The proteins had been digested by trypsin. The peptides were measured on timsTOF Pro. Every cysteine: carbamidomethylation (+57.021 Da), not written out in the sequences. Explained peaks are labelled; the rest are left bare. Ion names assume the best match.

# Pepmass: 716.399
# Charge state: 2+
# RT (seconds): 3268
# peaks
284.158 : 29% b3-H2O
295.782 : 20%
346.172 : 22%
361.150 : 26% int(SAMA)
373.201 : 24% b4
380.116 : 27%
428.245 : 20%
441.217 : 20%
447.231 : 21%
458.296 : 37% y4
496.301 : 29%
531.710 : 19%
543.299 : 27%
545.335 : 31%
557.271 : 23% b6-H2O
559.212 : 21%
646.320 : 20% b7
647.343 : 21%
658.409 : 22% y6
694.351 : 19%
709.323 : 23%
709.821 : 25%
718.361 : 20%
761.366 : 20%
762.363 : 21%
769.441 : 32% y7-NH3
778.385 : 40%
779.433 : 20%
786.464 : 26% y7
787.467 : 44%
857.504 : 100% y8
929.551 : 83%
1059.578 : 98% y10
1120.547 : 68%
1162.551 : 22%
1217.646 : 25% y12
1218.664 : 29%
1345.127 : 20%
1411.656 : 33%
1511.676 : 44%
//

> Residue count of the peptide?
Its length is 14 residues.

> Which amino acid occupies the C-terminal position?
K, lysine.

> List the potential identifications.
LTSAMAAQLSTPIK (99%)

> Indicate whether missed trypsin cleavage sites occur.
Count: 0.

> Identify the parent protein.
Vitellogenin-1-like (LOC116055247, A0A8D0DBR7, Sander lucioperca), residues 95 to 108.

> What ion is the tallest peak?
m/z 857.504 is labelled y8, which refers to the last 8 residues (AQLSTPIK), charge 1+.